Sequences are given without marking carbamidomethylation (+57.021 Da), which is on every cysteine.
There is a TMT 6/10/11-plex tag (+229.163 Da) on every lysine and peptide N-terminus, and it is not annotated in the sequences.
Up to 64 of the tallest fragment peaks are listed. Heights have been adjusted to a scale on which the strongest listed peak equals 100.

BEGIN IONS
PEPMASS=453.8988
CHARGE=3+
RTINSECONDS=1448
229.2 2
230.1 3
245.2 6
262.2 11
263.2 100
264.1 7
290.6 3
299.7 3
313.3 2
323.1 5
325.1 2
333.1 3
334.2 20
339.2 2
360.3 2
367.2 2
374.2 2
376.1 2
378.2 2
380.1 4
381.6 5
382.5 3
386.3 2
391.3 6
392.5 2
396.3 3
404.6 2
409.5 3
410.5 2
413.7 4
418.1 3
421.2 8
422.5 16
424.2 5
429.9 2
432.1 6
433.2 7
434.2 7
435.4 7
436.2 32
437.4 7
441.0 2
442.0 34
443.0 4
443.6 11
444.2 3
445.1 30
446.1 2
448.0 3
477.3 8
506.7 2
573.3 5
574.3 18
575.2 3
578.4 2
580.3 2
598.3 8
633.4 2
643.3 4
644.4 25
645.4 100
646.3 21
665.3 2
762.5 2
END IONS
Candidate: HGSSPSTGASSR (very strong)
PTMs: only the fixed ones | Calculated monoisotopic mass: 1358.6741 Da | Precursor error: +0.3 ppm | Matched intensity: 12% | Bonds covered: 5 of 11 | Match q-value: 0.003 | Organism: Homo sapiens | Observed mass: 1358.675 Da
Fragment ions: 262.2 -> y2 | 396.3 -> a2 | 424.2 -> b2 | 442.0 -> b7^2 | 477.3 -> y5 | 578.4 -> y6 | 598.3 -> b4 | 762.5 -> y8

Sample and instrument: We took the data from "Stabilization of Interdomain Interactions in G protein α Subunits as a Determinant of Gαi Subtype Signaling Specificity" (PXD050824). The sample was obtained from Homo sapiens. Digested with trypsin. For these measurements the instrument was Orbitrap Fusion and fragmentation was done by CID. MS2 resolution: low (0.5 m/z tolerance).